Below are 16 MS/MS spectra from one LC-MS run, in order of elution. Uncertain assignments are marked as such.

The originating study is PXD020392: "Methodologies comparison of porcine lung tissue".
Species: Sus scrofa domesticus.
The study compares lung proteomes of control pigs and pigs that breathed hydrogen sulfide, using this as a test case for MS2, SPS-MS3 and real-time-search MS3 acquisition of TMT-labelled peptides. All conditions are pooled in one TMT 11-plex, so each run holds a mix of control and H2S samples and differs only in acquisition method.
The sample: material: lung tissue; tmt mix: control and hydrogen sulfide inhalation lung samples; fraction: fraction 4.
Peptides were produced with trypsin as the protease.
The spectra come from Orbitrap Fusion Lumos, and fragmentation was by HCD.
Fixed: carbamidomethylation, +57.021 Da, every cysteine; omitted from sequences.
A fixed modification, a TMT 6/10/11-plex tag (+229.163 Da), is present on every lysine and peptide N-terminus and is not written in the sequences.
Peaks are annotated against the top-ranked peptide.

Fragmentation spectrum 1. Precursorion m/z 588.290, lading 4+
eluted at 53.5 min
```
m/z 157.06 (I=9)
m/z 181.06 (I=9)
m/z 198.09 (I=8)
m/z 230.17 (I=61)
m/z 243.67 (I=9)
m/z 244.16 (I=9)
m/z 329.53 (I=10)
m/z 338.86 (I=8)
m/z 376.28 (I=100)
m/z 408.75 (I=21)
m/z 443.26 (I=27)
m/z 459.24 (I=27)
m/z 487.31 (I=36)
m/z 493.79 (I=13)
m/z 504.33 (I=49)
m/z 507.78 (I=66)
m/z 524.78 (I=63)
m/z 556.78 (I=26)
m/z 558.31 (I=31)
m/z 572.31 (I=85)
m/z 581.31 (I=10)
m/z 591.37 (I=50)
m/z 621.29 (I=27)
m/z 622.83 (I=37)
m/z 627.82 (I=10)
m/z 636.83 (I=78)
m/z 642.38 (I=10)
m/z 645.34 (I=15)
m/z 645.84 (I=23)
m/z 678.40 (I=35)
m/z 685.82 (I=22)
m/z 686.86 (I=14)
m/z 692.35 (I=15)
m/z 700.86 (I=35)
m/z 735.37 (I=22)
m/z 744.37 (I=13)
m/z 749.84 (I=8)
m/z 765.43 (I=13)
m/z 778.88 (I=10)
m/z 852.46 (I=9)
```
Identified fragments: y1 = 376.28 | b6-H3PO4^2 = 572.31 | b7-H3PO4^2 = 636.83 | b5-H3PO4^2 = 507.78 | cleaved tag = 230.17 | y3 = 591.37 | y2 = 504.33 | y2-NH3 = 487.31 | b8-H3PO4^2 = 700.86 | y4 = 678.40 | b6^2 = 621.29 | b4-H3PO4^2 = 443.26 | b2 = 459.24 | b7^2 = 685.82 | b3^2 = 408.75 | y5 = 765.43 | b9-H3PO4^2 = 744.37 | y6 = 852.46 | y2-NH3^2 = 244.16 | b8^2 = 749.84
Hits:
1. NDKS[Phospho]EEEQSSSSQK	almost certain
Molecular formula: C84[13C]12H160N22[15N]3O40P

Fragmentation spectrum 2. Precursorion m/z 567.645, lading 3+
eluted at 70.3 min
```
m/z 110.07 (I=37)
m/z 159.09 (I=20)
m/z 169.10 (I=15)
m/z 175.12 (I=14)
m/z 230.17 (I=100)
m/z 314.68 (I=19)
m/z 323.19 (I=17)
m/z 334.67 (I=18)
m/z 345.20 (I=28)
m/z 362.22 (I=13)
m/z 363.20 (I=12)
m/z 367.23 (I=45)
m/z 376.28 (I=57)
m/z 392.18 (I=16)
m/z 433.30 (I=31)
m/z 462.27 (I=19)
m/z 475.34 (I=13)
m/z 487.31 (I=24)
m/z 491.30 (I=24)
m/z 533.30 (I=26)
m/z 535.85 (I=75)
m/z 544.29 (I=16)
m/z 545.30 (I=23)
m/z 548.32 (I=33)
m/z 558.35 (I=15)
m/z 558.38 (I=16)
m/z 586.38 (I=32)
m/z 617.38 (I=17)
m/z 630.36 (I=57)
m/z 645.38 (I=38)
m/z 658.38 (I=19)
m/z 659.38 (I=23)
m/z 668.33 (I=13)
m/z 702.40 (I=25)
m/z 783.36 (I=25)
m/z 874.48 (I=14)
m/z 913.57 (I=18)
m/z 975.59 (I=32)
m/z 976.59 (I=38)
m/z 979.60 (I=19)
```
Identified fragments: cleaved tag = 230.17 | y1 = 376.28 | b5 = 645.38 | y3 = 548.32 | y2 = 433.30 | y5 = 702.40 | y4^2 = 323.19 | a5 = 617.38 | b4 = 558.35
Hits:
1. GLTGSP[Oxidation]GSPGPDGK	about even
2. GLTGSPGSP[Oxidation]GPDGK	less likely

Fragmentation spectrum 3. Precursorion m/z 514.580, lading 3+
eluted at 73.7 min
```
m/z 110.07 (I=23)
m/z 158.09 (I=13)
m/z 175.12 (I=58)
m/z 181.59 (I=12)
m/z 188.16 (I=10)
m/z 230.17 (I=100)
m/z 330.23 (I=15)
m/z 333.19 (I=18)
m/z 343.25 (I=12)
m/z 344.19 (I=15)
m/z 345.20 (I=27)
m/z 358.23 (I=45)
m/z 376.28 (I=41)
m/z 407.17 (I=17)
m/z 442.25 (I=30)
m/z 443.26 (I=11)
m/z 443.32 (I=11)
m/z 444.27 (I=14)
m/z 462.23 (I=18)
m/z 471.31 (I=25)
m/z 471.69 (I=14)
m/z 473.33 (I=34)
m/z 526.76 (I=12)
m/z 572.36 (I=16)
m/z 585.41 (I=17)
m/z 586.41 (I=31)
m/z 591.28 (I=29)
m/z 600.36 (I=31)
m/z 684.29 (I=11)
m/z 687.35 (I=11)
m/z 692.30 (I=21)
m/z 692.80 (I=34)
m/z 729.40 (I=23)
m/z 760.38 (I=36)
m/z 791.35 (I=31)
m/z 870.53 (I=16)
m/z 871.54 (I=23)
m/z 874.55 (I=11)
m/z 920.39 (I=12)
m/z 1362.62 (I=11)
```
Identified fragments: cleaved tag = 230.17 | y1 = 175.12 | b1 = 358.23 | b3 = 600.36 | y5 = 591.28 | b2 = 471.31 | b4 = 729.40 | y4 = 462.23 | y3 = 333.19 | y7^2 = 407.17 | a3 = 572.36 | a1 = 330.23 | y8^2 = 471.69 | y1-NH3 = 158.09 | a2 = 443.32
Hits:
1. QLEEAEEEASR, carrying a sodium ion in place of a proton (+21.982 Da) at an undetermined site	highly likely

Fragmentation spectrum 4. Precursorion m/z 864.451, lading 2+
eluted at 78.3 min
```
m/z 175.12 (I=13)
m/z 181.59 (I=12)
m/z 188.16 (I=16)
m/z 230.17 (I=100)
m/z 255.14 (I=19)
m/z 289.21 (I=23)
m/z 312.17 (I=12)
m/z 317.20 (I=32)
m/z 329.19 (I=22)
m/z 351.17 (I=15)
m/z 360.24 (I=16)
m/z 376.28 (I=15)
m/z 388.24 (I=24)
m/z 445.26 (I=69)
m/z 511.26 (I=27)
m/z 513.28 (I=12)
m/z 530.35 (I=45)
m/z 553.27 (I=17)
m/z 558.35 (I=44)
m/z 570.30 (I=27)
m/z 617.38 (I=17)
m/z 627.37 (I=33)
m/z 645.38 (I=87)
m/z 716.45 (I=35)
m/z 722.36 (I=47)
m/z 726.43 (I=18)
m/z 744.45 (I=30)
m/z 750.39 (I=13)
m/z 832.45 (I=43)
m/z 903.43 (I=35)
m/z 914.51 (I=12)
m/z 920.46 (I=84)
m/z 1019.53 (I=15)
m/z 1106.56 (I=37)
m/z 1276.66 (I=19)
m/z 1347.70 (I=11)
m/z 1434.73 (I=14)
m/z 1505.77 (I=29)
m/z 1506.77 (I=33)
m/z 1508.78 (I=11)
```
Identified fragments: cleaved tag = 230.17 | b5 = 645.38 | y10-CH4SO = 920.46 | b3 = 445.26 | a4 = 530.35 | b4 = 558.35 | precursor-CH4SO^2 = 832.45 | y12-CH4SO = 1106.56 | a6 = 716.45 | b5-H2O = 627.37 | b1 = 317.20 | b6 = 744.45 | y6 = 570.30 | b2 = 388.24 | a1 = 289.21 | y3 = 329.19 | y14-CH4SO = 1276.66 | y2-NH3 = 255.14 | b6-H2O = 726.43 | y6-NH3 = 553.27 | a5 = 617.38 | a2 = 360.24 | y11-CH4SO = 1019.53 | y1 = 175.12 | y8-CH4SO = 750.39 | y5 = 513.28 | b8 = 914.51 | y3-NH3 = 312.17 | y15-CH4SO = 1347.70
Hits:
1. SAGISVP[Oxidation]GPM[Oxidation]GPSGPR	about even
2. SAGISVP[Oxidation]GP[Oxidation]MGPSGPR	less likely

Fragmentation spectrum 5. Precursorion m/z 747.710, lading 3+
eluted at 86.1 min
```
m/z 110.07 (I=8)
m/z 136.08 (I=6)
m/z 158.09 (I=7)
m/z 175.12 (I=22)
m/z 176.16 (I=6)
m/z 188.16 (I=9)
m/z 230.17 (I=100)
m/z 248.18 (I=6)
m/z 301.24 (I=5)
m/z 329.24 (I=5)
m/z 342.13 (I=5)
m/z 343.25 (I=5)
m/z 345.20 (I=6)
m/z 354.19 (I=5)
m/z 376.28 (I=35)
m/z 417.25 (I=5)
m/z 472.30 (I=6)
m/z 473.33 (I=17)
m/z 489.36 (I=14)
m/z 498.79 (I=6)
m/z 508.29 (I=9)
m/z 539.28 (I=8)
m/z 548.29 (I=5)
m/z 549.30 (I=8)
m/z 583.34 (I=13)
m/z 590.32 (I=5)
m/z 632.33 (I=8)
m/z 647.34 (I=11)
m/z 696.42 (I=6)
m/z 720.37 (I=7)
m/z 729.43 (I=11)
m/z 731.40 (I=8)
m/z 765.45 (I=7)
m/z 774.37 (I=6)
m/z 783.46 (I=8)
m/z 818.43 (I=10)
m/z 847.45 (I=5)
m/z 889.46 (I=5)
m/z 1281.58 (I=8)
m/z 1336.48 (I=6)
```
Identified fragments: cleaved tag = 230.17 | y1 = 175.12 | b5-CH4SO = 583.34 | b5 = 647.34 | Imm-H = 110.07 | y11 = 1281.58 | b7-CH4SO = 783.46 | y1-NH3 = 158.09 | b6-CH4SO = 696.42 | y6 = 774.37 | y3 = 417.25 | b7 = 847.45 | b4 = 590.32
Hits:
1. M[Oxidation]AAAGLSIPSGHENQDLER	highly likely
Molecular formula: C90[13C]4H154N27[15N]O33S
Protein: adenylate cyclase (ADCY7, A0A0B8RW44)

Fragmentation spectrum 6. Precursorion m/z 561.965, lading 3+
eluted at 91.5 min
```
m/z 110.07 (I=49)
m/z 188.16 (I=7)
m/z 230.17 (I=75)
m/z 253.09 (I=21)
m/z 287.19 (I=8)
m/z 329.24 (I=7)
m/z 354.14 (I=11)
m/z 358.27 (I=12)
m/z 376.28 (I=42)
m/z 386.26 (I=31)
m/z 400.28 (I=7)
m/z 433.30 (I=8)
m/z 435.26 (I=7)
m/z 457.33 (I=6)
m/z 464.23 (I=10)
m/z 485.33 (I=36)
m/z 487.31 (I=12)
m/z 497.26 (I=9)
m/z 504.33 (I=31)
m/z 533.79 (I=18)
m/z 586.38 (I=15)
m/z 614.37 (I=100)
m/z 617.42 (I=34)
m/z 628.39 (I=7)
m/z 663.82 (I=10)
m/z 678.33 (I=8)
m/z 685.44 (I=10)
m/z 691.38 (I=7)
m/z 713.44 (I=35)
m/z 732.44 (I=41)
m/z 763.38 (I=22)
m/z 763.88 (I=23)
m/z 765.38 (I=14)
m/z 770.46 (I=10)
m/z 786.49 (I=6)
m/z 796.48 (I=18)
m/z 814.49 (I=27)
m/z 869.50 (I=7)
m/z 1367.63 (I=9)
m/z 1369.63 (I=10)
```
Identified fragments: cleaved tag = 230.17 | y1 = 376.28 | y1-H2O = 358.27 | y6^2 = 464.23 | y10^2 = 678.33 | y2 = 433.30 | y4 = 691.38 | b4 = 628.39 | b1 = 329.24 | b2 = 400.28
Hits:
1. VAVEEVDEEGK, carrying a sodium ion in place of a proton (+21.982 Da) at an undetermined site	about even

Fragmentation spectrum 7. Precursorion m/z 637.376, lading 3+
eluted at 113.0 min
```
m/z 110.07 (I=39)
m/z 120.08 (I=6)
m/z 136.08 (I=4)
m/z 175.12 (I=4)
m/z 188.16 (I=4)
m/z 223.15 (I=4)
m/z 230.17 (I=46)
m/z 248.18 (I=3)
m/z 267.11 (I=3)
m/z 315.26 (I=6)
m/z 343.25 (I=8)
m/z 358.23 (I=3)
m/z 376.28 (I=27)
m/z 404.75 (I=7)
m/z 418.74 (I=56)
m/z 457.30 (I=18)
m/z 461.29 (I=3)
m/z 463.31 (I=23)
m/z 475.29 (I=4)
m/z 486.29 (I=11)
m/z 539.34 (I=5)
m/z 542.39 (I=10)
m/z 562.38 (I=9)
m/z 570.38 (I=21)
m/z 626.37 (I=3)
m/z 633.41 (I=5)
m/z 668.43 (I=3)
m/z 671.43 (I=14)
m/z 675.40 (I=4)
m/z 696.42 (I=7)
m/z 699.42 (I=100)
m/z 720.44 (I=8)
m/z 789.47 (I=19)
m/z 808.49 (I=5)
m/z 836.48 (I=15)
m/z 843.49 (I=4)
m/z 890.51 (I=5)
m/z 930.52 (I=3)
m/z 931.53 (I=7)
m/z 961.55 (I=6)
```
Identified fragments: b4 = 699.42 | b5^2 = 418.74 | cleaved tag = 230.17 | Imm-H = 110.07 | y1 = 376.28 | y2 = 463.31 | b3 = 570.38 | y6 = 789.47 | b2 = 457.30 | b5 = 836.48 | a4 = 671.43 | a3 = 542.39 | y3 = 562.38 | y5 = 720.44 | b1 = 343.25 | a1 = 315.26 | y8 = 961.55 | a5 = 808.49 | y7 = 890.51 | y4 = 633.41 | y2-H2O^2 = 223.15 | b6^2 = 475.29 | EH internal = 267.11
Hits:
1. LNLEHIATS[Dehydrated]SAVSK	highly likely
Molecular formula: C79[13C]8H146N20[15N]2O25

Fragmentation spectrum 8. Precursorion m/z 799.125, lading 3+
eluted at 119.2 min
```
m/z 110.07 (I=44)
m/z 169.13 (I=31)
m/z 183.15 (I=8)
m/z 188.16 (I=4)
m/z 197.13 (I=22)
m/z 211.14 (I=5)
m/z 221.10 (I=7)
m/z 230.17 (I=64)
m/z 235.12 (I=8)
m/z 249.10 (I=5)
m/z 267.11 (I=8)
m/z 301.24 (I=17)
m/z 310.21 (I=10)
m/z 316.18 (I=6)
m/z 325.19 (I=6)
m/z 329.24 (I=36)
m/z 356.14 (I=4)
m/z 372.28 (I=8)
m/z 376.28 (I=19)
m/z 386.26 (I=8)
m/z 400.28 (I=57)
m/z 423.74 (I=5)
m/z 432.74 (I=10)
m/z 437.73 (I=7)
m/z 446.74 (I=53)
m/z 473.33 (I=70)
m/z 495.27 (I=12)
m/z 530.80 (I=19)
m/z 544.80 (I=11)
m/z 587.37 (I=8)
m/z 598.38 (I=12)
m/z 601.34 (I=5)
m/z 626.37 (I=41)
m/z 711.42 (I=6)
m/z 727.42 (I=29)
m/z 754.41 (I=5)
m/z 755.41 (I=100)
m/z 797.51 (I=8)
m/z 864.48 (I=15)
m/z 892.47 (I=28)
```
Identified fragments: no ion series assigned
Hits: no peptide assigned

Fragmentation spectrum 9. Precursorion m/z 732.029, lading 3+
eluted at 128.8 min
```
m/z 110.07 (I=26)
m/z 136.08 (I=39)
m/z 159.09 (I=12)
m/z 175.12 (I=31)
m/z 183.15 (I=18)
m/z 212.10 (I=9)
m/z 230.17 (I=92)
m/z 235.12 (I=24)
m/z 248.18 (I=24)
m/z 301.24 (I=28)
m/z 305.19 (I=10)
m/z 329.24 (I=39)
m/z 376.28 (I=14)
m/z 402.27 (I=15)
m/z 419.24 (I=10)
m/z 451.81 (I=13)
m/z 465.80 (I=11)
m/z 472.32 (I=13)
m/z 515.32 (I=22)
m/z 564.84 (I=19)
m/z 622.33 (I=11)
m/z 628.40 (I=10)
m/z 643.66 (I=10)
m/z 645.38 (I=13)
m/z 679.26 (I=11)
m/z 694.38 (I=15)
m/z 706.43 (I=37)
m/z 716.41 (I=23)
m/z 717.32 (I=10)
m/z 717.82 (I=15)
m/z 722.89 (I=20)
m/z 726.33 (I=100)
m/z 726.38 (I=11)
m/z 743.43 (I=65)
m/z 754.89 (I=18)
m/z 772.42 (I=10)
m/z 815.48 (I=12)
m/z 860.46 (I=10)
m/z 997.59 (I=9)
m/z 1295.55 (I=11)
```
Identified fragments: y13^2 = 726.33 | cleaved tag = 230.17 | b4 = 743.43 | b1 = 329.24 | y1 = 175.12 | a1 = 301.24 | b2 = 515.32 | y13-NH3^2 = 717.82 | Imm-W = 159.09 | y13-H2O^2 = 717.32 | b3 = 628.40
Hits:
1. VWLDPNETNEIANANSR + a sodium ion in place of a proton (+21.982 Da) (site open)	about even

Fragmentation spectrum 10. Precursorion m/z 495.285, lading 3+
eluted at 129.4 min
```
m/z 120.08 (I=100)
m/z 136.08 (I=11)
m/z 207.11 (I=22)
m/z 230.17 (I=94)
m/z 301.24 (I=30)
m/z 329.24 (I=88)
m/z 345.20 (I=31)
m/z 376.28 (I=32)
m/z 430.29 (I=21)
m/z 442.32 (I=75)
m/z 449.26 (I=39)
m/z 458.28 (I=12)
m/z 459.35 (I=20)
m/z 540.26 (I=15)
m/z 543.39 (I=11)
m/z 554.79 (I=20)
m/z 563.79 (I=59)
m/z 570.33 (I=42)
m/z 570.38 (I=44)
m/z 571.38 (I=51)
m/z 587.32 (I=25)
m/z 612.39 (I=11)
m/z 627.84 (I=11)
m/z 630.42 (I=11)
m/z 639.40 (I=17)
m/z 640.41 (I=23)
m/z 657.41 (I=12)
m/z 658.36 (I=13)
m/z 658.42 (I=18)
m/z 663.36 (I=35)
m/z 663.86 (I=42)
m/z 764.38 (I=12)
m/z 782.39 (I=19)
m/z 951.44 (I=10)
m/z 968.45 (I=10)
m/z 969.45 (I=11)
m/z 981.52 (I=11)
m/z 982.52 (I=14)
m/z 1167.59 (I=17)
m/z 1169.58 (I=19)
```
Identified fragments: cleaved tag = 230.17 | y8^2 = 570.33 | y6^2 = 449.26 | y1 = 376.28 | b1 = 345.20 | b3 = 587.32 | a2 = 430.29 | b4 = 658.36 | b2 = 458.28
Hits:
1. DLEALVTDK, carrying a sodium ion in place of a proton (+21.982 Da) at an undetermined site	highly likely

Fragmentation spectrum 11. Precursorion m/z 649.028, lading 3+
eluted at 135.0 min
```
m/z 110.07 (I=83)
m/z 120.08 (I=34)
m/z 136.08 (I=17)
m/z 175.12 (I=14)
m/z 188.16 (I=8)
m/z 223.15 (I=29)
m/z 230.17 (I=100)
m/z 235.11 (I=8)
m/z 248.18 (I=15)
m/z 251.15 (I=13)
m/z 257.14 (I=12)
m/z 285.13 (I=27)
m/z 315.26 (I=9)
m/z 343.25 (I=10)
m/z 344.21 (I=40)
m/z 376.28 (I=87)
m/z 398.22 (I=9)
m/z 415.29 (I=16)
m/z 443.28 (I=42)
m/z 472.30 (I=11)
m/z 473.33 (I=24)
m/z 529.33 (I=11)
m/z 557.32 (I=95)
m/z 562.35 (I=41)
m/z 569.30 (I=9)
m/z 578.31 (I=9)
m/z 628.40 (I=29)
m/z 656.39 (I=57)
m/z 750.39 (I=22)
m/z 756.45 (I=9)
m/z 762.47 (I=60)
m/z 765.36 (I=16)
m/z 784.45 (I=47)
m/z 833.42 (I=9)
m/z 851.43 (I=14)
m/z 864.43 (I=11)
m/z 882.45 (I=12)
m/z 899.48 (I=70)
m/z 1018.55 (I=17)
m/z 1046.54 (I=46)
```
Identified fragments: cleaved tag = 230.17 | b3 = 557.32 | y1 = 376.28 | Imm-H = 110.07 | b6 = 899.48 | y4 = 762.47 | b4 = 656.39 | b5 = 784.45 | b7 = 1046.54 | b2 = 443.28 | y2 = 562.35 | b1 = 344.21 | Imm-F = 120.08 | a4 = 628.40 | HI-CO internal = 223.15 | FH internal = 285.13 | a7 = 1018.55 | a2 = 415.29 | HI internal = 251.15 | b6-NH3 = 882.45 | FH-CO internal = 257.14 | a3 = 529.33 | FHI internal = 398.22 | a5 = 756.45
Hits:
1. NVNVQN[Deamidated]FHISWK	almost certain
Molecular formula: C84[13C]8H139N21[15N]2O23
Protein: Actinin, alpha 4 (ACTN4, A0A0B8S0C5)

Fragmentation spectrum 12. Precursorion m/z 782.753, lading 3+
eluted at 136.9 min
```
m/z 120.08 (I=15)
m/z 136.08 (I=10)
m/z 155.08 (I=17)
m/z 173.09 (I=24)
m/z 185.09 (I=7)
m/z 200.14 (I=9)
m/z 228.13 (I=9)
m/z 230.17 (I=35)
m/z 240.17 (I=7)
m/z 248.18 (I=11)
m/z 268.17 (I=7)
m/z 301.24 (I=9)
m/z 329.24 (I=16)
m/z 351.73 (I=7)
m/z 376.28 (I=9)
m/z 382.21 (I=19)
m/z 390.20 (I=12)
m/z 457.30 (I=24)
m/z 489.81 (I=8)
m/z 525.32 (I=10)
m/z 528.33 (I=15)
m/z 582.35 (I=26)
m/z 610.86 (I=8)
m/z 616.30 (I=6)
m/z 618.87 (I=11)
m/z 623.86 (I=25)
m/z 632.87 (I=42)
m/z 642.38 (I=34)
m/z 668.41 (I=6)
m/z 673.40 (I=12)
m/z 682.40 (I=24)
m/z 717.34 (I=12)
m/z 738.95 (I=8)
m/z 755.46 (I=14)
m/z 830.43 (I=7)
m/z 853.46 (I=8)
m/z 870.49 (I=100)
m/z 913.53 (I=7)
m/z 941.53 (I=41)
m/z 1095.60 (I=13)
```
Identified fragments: b7^2 = 632.87 | cleaved tag = 230.17 | b6^2 = 582.35 | b7-H2O^2 = 623.86 | b8^2 = 682.40 | y2 = 173.09 | y2-H2O = 155.08 | b8-H2O^2 = 673.40 | Imm-Y = 136.08 | b5^2 = 525.32 | b9^2 = 738.95 | b4^2 = 489.81 | b2^2 = 351.73
Hits:
1. KDLYANTVLSGGTTMYPG	highly likely
Molecular formula: C99[13C]8H170N22[15N]2O32S

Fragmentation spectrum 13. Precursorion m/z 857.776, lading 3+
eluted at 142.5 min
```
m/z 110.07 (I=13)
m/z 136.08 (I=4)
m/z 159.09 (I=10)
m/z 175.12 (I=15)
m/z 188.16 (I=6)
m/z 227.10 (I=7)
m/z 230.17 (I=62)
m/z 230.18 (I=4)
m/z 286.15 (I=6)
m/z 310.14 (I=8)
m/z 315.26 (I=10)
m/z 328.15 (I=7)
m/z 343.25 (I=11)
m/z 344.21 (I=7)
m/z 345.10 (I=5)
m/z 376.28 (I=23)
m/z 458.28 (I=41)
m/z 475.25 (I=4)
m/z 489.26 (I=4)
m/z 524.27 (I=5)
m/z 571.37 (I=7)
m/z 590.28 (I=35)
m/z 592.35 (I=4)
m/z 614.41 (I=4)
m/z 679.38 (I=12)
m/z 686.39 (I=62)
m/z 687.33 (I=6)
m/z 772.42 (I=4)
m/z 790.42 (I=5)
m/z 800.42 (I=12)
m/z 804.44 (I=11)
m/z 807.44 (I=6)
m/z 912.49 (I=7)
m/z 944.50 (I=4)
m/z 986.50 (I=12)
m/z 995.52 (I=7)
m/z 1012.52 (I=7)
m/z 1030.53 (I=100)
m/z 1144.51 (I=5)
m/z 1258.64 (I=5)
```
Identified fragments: cleaved tag = 230.17 | b3 = 590.28 | y1 = 376.28 | Imm-H = 110.07 | y4 = 679.38 | b5 = 800.42 | b1 = 344.21 | y5 = 807.44 | b4 = 687.33 | b8 = 1144.51 | NDN[Deamidated] internal = 345.10 | y5-NH3 = 790.42 | b2 = 475.25 | y6 = 944.50 | a5 = 772.42 | y3 = 592.35
Hits:
1. NMDPLNDN[Deamidated]VASLLHQSTDK	more likely than not
2. NMDPLN[Deamidated]DNVASLLHQSTDK	less likely
Protein: Myosin heavy chain 14 (MYH14, A0A8D1YSS1)

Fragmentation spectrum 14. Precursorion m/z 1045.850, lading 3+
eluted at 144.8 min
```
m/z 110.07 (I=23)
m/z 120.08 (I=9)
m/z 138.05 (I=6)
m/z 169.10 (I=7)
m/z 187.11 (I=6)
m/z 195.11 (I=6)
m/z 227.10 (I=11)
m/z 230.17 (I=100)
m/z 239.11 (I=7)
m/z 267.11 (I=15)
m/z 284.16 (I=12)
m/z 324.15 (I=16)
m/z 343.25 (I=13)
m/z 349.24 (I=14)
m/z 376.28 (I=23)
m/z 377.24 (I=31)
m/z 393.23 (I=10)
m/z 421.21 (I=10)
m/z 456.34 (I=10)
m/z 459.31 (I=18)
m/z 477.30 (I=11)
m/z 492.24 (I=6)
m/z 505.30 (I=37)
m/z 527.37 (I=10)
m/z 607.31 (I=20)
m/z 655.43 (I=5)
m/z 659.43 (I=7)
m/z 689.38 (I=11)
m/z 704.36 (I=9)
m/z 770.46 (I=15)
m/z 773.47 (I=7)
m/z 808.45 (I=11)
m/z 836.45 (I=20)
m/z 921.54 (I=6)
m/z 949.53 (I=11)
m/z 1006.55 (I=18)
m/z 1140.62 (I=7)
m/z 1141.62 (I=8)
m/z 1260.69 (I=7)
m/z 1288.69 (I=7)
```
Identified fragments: cleaved tag = 230.17 | b2 = 505.30 | b1 = 377.24 | Imm-H = 110.07 | y1 = 376.28 | b5 = 836.45 | y2-CH4SO = 459.31 | b7 = 1006.55 | a1 = 349.24 | b4 = 689.38 | a2 = 477.30 | b6 = 949.53 | a5 = 808.45 | Imm-F = 120.08 | y5-CH4SO = 773.47 | y4-CH4SO = 659.43 | a6 = 921.54
Hits:
1. FQPSFLGMESCGIHETTFNSIM[Oxidation]K	about even
2. FQPSFLGM[Oxidation]ESCGIHETTFNSIMK	less likely

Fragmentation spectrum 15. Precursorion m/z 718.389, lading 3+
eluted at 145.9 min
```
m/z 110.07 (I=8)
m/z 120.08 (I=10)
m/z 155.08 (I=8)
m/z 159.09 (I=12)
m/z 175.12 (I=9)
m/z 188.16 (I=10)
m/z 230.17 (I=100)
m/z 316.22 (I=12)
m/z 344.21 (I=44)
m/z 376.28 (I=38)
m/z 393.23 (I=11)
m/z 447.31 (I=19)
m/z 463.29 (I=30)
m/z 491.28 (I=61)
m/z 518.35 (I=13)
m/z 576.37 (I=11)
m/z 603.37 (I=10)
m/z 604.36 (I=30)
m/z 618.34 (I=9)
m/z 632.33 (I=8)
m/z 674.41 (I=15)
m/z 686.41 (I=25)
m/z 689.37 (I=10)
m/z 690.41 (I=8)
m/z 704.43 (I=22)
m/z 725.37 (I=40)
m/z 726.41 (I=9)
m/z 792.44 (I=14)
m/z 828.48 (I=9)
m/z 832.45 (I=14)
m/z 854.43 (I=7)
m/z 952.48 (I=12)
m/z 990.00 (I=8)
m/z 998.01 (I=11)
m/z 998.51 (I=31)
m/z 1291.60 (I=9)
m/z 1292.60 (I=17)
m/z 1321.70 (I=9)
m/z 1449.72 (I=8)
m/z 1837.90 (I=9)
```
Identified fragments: cleaved tag = 230.17 | b2 = 491.28 | b1 = 344.21 | y1 = 376.28 | a2 = 463.29 | b3 = 604.36 | y4-H2O = 686.41 | y4 = 704.43 | y2 = 447.31 | b5 = 832.45 | y3 = 518.35 | a1 = 316.22 | Imm-W = 159.09 | a3 = 576.37 | Imm-F = 120.08 | y10 = 1321.70 | b11 = 1449.72
Hits:
1. NFINNPLAQADWAAK, carrying a sodium ion in place of a proton (+21.982 Da) at an undetermined site	highly likely

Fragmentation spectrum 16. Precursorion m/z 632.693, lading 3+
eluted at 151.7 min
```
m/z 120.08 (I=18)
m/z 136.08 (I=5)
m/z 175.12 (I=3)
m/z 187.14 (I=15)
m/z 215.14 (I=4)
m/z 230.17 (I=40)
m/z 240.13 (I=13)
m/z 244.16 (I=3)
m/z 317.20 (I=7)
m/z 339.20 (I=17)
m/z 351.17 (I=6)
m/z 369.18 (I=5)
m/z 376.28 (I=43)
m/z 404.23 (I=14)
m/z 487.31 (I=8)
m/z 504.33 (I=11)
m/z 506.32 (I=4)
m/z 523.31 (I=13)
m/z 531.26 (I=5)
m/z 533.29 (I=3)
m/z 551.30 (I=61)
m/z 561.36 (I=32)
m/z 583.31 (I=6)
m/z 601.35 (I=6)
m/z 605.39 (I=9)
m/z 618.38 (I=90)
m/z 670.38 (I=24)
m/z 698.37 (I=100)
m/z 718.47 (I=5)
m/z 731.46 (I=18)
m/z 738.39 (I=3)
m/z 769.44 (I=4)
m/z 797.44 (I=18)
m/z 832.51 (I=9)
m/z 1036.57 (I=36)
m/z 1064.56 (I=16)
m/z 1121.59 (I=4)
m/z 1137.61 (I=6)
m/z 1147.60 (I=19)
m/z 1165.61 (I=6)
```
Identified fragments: b4 = 698.37 | y4 = 618.38 | b3 = 551.30 | y1 = 376.28 | cleaved tag = 230.17 | a8 = 1036.57 | y3 = 561.36 | a4 = 670.38 | b9-H2O = 1147.60 | b5 = 797.44 | Imm-F = 120.08 | y5 = 731.46 | b8 = 1064.56 | LT-CO internal = 187.14 | b2 = 404.23 | a3 = 523.31 | y2 = 504.33 | y6 = 832.51 | y2-NH3 = 487.31 | b1 = 317.20 | b9 = 1165.61 | a9 = 1137.61 | y4-NH3 = 601.35 | N[Ammonia-loss]GLT internal = 369.18 | a5 = 769.44 | LT internal = 215.14 | b3-H2O = 533.29 | y2-NH3^2 = 244.16
Hits:
1. SSFFVN[Ammonia-loss]GLTLGGQK	more likely than not